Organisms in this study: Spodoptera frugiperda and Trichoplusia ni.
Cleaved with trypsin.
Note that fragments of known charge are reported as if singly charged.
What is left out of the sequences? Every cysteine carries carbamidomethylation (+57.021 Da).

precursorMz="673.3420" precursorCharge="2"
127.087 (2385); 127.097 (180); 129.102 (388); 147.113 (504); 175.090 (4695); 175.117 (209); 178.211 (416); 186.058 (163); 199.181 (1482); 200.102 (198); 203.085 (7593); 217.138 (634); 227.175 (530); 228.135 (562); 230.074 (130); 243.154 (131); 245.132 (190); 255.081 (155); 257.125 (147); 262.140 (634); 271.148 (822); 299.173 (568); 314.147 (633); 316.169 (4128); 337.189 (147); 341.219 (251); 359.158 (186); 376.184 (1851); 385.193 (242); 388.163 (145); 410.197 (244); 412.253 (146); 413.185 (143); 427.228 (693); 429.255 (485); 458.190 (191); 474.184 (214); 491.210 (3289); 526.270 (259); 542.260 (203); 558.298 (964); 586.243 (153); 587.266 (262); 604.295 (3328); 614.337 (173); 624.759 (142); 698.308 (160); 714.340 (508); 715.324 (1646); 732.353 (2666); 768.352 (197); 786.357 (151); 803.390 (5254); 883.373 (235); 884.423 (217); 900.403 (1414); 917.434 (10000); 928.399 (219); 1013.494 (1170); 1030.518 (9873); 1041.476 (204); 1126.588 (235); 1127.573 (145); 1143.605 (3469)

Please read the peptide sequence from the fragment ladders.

The precursor ion at m/z 673.3420 carries charge 2+, so its neutral mass is 1344.669 Da.

Series: y; read from: C-terminus; start: water plus a proton (19.018):
y1 147.113: +128.095 = K
y2 262.140: +115.027 = D
y3 376.184: +114.044 = N
y4 491.210: +115.026 = D
y5 604.295: +113.085 = L/I
y6 732.353: +128.058 = Q
y7 803.390: +71.037 = A
y8 917.434: +114.044 = N
y9 1030.518: +113.084 = L/I
y10 1143.605: +113.087 = L/I
Intact peptide (MH+) less the final y ion: 202.07 = maybe A + M, or D + S; order not shown

The b series goes from the N-terminus, and its starting value is a proton (1.007):
b2 203.085: +202.078 = maybe A + M, or D + S, or T + T; order not shown
b3 316.169: +113.084 = L/I
b4 429.255: +113.086 = L/I
b6 614.337: +185.082 = maybe A + N, or G + Q; order not shown

So far the sequence reads [202.078]LLNAQLDNDK, with masses in place of the unread parts. Read L as L or I.

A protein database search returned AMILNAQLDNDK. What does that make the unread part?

- AM: calculated 202.078, observed 202.078
Its calculated mass is 1344.671 Da, and the precursor gives 1344.669.

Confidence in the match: very strong
Annotation: 147.113 [y1+]; 262.140 [y2+]; 376.184 [y3+]; 491.210 [y4+]; 604.295 [y5+]; 732.353 [y6+]; 803.390 [y7+]; 917.434 [y8+]; 1030.518 [y9+]; 1143.605 [y10+]; 203.085 [b2+]; 316.169 [b3+]; 429.255 [b4+]; 614.337 [b6+]; 129.102 [y1-H2O+]; 359.158 [y3-NH3+]; 474.184 [y4-NH3+]; 587.266 [y5-NH3+]; 714.340 [y6-H2O+]; 715.324 [y6-NH3+]; 786.357 [y7-NH3+]; 900.403 [y8-NH3+]; 1013.494 [y9-NH3+]; 526.270 [b5-NH3+]; 175.090 [a2+]; 199.181 [internal-IL-CO]; 200.102 [internal-AQ]; 217.138 [internal-MI-CO]; 227.175 [internal-IL]; 228.135 [internal-LN]; 245.132 [internal-MI]; 299.173 [internal-LNA]; 314.147 [internal-NAQ]; 341.219 [internal-ILN]; 412.253 [internal-ILNA]; 427.228 [internal-LNAQ]; 458.190 [internal-LDND]